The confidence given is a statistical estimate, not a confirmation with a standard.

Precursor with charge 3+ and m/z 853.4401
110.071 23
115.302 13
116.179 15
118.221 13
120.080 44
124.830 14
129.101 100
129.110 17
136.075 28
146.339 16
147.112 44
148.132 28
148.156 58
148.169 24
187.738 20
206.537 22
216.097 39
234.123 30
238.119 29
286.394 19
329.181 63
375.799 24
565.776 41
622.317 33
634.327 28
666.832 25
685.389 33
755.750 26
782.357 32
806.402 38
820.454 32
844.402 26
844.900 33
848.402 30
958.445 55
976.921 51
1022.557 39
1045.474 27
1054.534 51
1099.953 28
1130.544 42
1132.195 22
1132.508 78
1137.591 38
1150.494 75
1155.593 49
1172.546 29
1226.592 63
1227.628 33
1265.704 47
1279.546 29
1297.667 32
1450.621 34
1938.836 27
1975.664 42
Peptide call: DSGKVFTASPASIAATSFSEDTLKK - 90%
Monoisotopic mass: 2557.2912 Da
Bond coverage: 8 of 24
From protein: Collagen alpha-1(XVII) chain (COL17A1, Q9UMD9)
Neutral mass: 2557.298 Da
Order taken from the database: D1-F6, T7-A8, S9-I13, S17-F18, S19-K24
Assignments:
110.071 23 ?
115.302 13 ?
116.179 15 ?
118.221 13 ?
120.080 44 immonium F
124.830 14 ?
129.101 100 y1-H2O+
129.110 17 ?
136.075 28 ?
146.339 16 ?
147.112 44 y1+
148.132 28 ?
148.156 58 ?
148.169 24 ?
187.738 20 ?
206.537 22 ?
216.097 39 ?
234.123 30 ?
238.119 29 ?
286.394 19 ?
329.181 63 ?
375.799 24 ?
565.776 41 b12-H2O++
622.317 33 b13-H2O++
634.327 28 b6+
666.832 25 b14++
685.389 33 ?
755.750 26 ?
782.357 32 ?
806.402 38 b8+
820.454 32 y7+
844.402 26 ?
844.900 33 ?
848.402 30 ?
958.445 55 ?
976.921 51 ?
1022.557 39 ?
1045.474 27 ?
1054.534 51 y9+
1099.953 28 ?
1130.544 42 b12-H2O+
1132.195 22 ?
1132.508 78 ?
1137.591 38 y10-H2O+
1150.494 75 ?
1155.593 49 y10+
1172.546 29 ?
1226.592 63 ?
1227.628 33 ?
1265.704 47 ?
1279.546 29 ?
1297.667 32 y12+
1450.621 34 ?
1938.836 27 ?
1975.664 42 ?

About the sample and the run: The origin of the sample is Homo sapiens. Sample details: strain: HaCaT; material: keratinocyte cell lysate; medium: DMEM with 10% fetal bovine serum. The protease here was trypsin. Tandem mass spectra were obtained on Orbitrap Fusion by means of HCD fragmentation.